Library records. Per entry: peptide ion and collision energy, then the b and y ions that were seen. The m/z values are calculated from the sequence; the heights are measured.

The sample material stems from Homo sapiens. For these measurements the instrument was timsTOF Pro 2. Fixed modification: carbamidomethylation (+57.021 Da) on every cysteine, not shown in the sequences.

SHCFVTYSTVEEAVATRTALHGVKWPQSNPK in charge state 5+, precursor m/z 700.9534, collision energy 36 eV
mz:244.166 int:60 <y2>
mz:335.680 int:44 <y6 2+>
mz:358.208 int:79 <y3>
mz:366.660 int:45 <b6 2+>
mz:385.129 int:63 <b3>
mz:445.241 int:51 <y4>
mz:491.708 int:62 <b8 2+>
mz:492.767 int:26 <y8 2+>
mz:532.197 int:67 <b4>
mz:570.812 int:58 <y10 2+>
mz:573.299 int:58 <y5>
mz:631.266 int:39 <b5>
mz:639.341 int:36 <y11 2+>
mz:656.287 int:49 <b11 2+>
mz:670.352 int:56 <y6>
mz:731.402 int:55 <y13 2+>
mz:732.313 int:44 <b6>
mz:856.431 int:100 <y7>
mz:859.976 int:46 <y15 2+>
mz:895.377 int:37 <b7>
mz:910.500 int:52 <y16 2+>
mz:946.018 int:63 <y17 2+>
mz:982.409 int:23 <b8>
mz:984.526 int:33 <y8>
mz:995.553 int:55 <y18 2+>
mz:1031.071 int:49 <y19 2+>
mz:1083.456 int:23 <b9>
mz:1083.595 int:25 <y9>
mz:1095.593 int:44 <y20 2+>
mz:1140.616 int:16 <y10>
mz:1160.114 int:30 <y21 2+>
mz:1182.525 int:18 <b10>
mz:1277.675 int:39 <y11>
mz:1303.688 int:5 <y24 2+>
mz:1311.567 int:22 <b11>

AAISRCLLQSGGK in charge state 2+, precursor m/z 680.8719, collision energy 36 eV
mz:348.188 int:78 <y4>
mz:476.246 int:100 <y5>
mz:499.299 int:87 <b5>
mz:885.497 int:57 <b8>
mz:1013.556 int:71 <b9>
mz:1100.588 int:13 <b10>
mz:1105.578 int:28 <y10>

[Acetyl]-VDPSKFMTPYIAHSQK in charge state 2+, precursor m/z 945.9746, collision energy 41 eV
mz:275.171 int:40 <y2>
mz:569.293 int:32 <b5>
mz:847.402 int:26 <b7>
mz:943.500 int:86 <y8>
mz:948.450 int:59 <b8>
mz:1044.547 int:100 <y9>
mz:1045.502 int:42 <b9>
mz:1392.687 int:27 <b12>

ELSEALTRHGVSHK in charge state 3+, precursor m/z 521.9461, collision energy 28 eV
mz:243.134 int:31 <b2>
mz:284.172 int:21 <y2>
mz:330.166 int:20 <b3>
mz:371.204 int:19 <y3>
mz:410.730 int:26 <y7 2+>
mz:461.254 int:43 <y8 2+>
mz:470.272 int:27 <y4>
mz:517.796 int:66 <y9 2+>
mz:527.294 int:34 <y5>
mz:530.246 int:18 <b5>
mz:553.315 int:98 <y10 2+>
mz:597.317 int:34 <b11 2+>
mz:617.836 int:23 <y11 2+>
mz:661.352 int:100 <y12 2+>
mz:664.353 int:12 <y6>
mz:709.363 int:26 <b13 2+>
mz:717.894 int:28 <y13 2+>
mz:900.479 int:16 <b8>
mz:921.501 int:14 <y8>
mz:1105.623 int:15 <y10>
mz:1234.665 int:12 <y11>